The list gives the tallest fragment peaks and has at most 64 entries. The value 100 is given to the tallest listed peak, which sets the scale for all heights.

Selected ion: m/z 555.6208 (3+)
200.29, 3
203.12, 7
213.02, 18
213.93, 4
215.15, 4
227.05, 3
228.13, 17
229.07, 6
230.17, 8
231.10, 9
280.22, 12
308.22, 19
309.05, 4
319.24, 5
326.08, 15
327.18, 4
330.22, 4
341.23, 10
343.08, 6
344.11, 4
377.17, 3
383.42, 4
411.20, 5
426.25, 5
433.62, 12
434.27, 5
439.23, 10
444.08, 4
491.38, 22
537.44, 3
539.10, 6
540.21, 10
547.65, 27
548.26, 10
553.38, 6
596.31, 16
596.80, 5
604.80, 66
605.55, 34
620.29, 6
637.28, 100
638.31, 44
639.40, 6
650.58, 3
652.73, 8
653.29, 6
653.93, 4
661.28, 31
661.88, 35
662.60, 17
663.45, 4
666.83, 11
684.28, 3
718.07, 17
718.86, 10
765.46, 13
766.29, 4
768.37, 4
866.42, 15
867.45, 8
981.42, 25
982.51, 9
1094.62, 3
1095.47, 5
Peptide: ETLLNLDTKPYSDR
Confidence in the match: 99%
PTMs: none
Molecular formula: C72H117N19O26
Calculated monoisotopic mass: 1663.8417 Da
Precursor error: -0.7 ppm
Intensity explained: 60%
Backbone bonds with an ion: 11 of 13
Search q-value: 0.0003
Specificity: one end was not made by the enzyme
Explained peaks: {"a(2)": 203.12, "b(2)-18": 213.02, "b(2)": 231.10, "y(5)^2": 319.24, "b(3)-18": 326.08, "y(3)": 377.17, "y(7)^2": 433.62, "b(4)-18": 439.23, "y(8)^2": 491.38, "y(4)": 540.21, "y(9)^2": 547.65, "y(10)^2": 604.80, "y(5)-17": 620.29, "y(5)": 637.28, "y(5) isotope": 638.31, "y(11)^2": 661.28, "b(6)": 684.28, "y(12)^2": 718.07, "y(6)": 765.46, "y(6) isotope": 766.29, "y(13)^2": 768.37, "y(7)": 866.42, "y(7) isotope": 867.45, "y(8)": 981.42, "y(8) isotope": 982.51, "y(9)": 1094.62}

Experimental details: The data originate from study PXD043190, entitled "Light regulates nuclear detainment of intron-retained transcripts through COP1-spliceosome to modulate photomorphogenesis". Sample: Arabidopsis thaliana. Experimental condition: genotype: DCS5 overexpression (YFP tag); treatment: immunoprecipitation bait DCS5 (YFP tag). Digestion was done with trypsin. Measured on Orbitrap Fusion (HCD). The fragment scans are low resolution (about ±0.5 m/z).